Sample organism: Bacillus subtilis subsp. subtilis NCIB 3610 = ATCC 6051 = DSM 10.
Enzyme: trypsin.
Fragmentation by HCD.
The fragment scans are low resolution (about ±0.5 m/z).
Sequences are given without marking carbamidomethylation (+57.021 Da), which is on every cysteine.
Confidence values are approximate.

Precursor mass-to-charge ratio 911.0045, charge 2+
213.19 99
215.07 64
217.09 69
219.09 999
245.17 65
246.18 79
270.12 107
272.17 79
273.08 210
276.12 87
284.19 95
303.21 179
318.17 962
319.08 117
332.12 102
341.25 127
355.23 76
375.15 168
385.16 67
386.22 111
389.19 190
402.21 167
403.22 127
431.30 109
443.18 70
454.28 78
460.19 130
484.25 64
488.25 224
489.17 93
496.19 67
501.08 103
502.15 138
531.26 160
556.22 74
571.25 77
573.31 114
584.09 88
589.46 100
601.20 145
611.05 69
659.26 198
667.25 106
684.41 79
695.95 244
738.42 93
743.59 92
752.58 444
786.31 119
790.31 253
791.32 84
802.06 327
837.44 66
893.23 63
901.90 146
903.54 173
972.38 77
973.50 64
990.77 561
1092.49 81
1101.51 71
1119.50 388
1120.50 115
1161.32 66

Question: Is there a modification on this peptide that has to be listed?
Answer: No reportable modification.

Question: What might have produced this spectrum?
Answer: FAVLGLTESLMQEVRK (prob. 0.99)

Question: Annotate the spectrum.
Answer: 303.21 y2 | 402.21 y3 | 531.26 y4 | 659.26 y5 | 790.31 y6 | 903.54 y7 | 1119.50 y9 | 611.05 y10²⁺ | 667.25 y11²⁺ | 695.95 y12²⁺ | 752.58 y13²⁺ | 802.06 y14²⁺ | 837.44 y15²⁺ | 219.09 b2 | 318.17 b3 | 431.30 b4 | 488.25 b5 | 601.20 b6 | 385.16 y3-NH3 | 1101.51 y9-H2O | 684.41 b7-H2O | 460.19 a5 | 573.31 a6 | 901.90 parent-H2O²⁺ | 489.17 b5+i | 791.32 y6+i | 1120.50 y9+i

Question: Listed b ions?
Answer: b2, b3, b4, b5 and b6.

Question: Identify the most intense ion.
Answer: m/z 219.09 is due to b2, that is, the first 2 residues (FA), charge 1+.